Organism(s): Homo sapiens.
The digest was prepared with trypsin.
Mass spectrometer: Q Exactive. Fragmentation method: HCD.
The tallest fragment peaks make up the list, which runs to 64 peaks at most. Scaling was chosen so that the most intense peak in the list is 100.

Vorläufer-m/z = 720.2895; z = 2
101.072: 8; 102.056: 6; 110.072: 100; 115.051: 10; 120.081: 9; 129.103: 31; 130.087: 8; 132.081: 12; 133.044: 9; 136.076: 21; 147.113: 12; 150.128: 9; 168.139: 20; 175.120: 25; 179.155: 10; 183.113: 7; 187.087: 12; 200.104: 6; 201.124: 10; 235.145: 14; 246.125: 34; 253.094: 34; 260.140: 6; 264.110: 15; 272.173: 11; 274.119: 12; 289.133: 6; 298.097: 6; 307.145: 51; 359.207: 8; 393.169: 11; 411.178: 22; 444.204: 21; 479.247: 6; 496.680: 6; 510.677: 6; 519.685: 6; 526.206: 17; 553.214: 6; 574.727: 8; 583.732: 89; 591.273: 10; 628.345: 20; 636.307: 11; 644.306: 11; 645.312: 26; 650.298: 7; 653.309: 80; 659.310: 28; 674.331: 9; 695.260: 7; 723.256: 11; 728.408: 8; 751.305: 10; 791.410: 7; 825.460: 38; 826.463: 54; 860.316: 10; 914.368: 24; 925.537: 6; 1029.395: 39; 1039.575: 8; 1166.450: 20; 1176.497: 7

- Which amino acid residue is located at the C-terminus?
  Lysine (K)

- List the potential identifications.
  1) SWHDYC[+57.0215]FHC[+57.0215]K [99%]

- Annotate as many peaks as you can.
  110.072 immonium H, 120.081 immonium F, 129.103 y1-18, 130.087 y1-17, 133.044 immonium C(cam), 136.076 immonium Y, 147.113 y1, 246.125 a2, 253.094 internal HD, 274.119 b2, 289.133 y2-18, 298.097 internal HC[+57.0215], 307.145 y2, 393.169 b3-18, 411.178 b3, 444.204 y3, 526.206 b4, 574.727 y8-18^2+, 583.732 y8^2+, 591.273 y4, 751.305 y5, 914.368 y6, 1029.395 y7, 1166.450 y8

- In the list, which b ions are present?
  b2, b3 and b4.